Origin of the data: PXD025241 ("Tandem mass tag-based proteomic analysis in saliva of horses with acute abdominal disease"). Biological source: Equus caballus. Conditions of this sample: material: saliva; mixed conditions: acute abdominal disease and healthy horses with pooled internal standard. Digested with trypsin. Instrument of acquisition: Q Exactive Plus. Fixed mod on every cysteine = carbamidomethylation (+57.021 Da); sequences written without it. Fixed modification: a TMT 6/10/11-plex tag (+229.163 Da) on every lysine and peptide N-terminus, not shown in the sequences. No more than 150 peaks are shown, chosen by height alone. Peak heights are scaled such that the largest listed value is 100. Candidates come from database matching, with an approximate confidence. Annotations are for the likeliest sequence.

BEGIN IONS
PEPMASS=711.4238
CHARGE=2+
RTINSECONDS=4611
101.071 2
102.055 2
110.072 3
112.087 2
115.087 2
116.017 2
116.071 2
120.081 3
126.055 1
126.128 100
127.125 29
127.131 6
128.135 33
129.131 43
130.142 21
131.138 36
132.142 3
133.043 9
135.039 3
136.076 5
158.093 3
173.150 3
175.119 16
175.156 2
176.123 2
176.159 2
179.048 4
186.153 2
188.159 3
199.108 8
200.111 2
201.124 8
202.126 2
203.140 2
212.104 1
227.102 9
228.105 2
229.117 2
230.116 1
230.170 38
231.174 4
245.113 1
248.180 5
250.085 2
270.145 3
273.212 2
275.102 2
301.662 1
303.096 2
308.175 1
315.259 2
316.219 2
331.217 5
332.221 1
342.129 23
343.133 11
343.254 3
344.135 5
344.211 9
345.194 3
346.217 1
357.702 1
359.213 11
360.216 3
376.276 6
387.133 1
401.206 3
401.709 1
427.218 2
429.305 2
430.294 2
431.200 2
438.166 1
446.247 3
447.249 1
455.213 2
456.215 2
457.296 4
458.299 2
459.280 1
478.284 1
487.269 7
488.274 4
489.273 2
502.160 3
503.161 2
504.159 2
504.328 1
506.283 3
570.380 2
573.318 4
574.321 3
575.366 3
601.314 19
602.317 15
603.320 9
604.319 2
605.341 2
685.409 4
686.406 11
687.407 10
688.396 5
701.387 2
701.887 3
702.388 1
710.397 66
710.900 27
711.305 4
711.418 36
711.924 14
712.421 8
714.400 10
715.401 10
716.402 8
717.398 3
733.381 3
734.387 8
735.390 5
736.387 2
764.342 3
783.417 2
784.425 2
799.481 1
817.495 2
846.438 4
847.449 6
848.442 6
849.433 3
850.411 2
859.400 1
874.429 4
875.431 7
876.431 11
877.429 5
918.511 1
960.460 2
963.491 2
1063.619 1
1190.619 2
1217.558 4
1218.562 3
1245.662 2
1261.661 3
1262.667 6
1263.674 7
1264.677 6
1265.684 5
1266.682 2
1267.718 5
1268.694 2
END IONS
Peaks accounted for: y1 +K (376.276) | y2 +Q (504.328) | y3 +A (575.366) | y5 +EI (817.495) | y7 +FV (1063.619) | b1 +E (359.213) | b2 +F (506.283) | b3 +V (605.341) | b4 +E (734.387) | b6 +IA (918.511) | y5-H2O (799.481) | a1 (331.217) | a2 (478.284) | prec²⁺ (711.418) | imm Q (101.071) | imm E (102.055) | imm F (120.081) | whole tag (230.170) | tag reporter (126.128) | tag reporter (127.125) | tag reporter (127.131) | tag reporter (128.135) | tag reporter (129.131) | tag reporter (130.142) | tag reporter (131.138) | tag reporter+i (132.142) | whole tag+i (231.174) | a1+i (332.221) | b1+i (360.216) | prec²⁺+i (711.924) | prec²⁺+2i (712.421) | b4+i (735.390) | b4+2i (736.387)
Match: EFVEIAQK
How sure: medium